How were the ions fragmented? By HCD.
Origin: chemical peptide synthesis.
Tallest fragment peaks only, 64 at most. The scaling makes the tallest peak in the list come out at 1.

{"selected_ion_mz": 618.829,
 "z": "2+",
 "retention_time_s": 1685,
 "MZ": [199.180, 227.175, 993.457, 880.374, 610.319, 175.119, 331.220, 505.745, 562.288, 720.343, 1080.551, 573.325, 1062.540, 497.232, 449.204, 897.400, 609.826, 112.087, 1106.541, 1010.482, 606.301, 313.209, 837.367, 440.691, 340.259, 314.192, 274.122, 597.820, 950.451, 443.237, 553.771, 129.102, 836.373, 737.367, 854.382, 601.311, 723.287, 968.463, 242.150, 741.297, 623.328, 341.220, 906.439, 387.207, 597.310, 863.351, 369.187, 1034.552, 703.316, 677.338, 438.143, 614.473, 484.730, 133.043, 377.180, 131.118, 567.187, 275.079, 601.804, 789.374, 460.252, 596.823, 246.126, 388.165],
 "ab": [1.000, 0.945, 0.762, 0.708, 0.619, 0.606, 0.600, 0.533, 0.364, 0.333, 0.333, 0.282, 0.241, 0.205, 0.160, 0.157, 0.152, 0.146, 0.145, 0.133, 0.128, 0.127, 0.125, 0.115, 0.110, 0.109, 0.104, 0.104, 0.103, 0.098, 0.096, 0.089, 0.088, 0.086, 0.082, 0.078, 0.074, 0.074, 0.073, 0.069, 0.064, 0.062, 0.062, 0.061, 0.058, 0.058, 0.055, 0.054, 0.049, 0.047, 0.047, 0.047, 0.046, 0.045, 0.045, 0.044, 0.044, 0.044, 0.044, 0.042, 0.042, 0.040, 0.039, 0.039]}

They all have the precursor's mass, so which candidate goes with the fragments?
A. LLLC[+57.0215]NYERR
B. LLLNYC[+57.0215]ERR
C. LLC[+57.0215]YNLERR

Choice A (LLLC[+57.0215]NYERR). Matches among the b and y ions: 14 for A, 11 for B and 9 for C.

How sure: confident
Assignments: 112.087 [R-NH3 immonium], 133.043 [C(cam) immonium], 175.119 [y1], 199.180 [a2], 227.175 [b2], 246.126 [int LC[+57.0215]-CO], 274.122 [int LC[+57.0215]], 275.079 [int C[+57.0215]N], 313.209 [y2-H2O], 314.192 [y2-NH3], 331.220 [y2], 340.259 [b3], 369.187 [y5 2+], 387.207 [int LLC[+57.0215]], 388.165 [int LC[+57.0215]N], 438.143 [int C[+57.0215]NY], 440.691 [y6-NH3 2+], 443.237 [y3-NH3], 449.204 [y6 2+], 497.232 [y7-NH3 2+], 505.745 [y7 2+], 553.771 [y8-NH3 2+], 562.288 [y8 2+], 567.187 [int C[+57.0215]NYE], 597.310 [b5-NH3], 606.301 [y4-NH3], 609.826 [parent-H2O 2+], 610.319 [parent-NH3 2+], 623.328 [y4], 720.343 [y5-NH3], 737.367 [y5], 880.374 [y6-NH3], 897.400 [y6], 906.439 [b7], 993.457 [y7-NH3], 1010.482 [y7], 1034.552 [a8], 1062.540 [b8], 1106.541 [y8-NH3]